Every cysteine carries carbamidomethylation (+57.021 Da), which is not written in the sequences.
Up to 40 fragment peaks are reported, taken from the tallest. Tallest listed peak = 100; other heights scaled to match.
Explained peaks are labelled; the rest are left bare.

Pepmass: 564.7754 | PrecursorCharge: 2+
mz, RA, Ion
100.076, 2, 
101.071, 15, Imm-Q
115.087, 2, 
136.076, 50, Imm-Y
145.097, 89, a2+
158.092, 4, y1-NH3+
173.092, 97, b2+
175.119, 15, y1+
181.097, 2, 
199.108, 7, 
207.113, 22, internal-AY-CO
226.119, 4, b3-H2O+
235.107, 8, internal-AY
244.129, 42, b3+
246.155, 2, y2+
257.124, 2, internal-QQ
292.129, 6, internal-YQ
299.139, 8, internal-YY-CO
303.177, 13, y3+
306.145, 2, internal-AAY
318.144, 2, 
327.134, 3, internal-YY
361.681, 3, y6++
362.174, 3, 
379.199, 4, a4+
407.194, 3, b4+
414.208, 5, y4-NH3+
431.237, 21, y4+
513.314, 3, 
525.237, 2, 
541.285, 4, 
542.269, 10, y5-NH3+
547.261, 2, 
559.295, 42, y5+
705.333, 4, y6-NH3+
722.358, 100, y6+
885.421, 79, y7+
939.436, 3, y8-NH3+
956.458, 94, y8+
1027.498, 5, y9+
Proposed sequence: TAAYYQQGAR 99%
Calculated monoisotopic mass: 1127.5360 Da; Precursor mass error: +0.2 ppm; Matched intensity: 96%; Cleavages seen: 9 of 9; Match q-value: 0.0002; Measured neutral mass: 1127.536 Da

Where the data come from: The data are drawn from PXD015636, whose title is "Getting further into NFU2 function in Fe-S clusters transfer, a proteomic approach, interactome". The sample is from Arabidopsis thaliana. Sample conditions: material: aerial tissues of seedlings; time: 2 weeks old; extract: anti-GFP co-immunoprecipitation after formaldehyde crosslinking. For digestion, trypsin was used. The instrument in this experiment was Q Exactive. Multiply charged fragments may be listed at their singly charged m/z, since the data were charge-deconvoluted.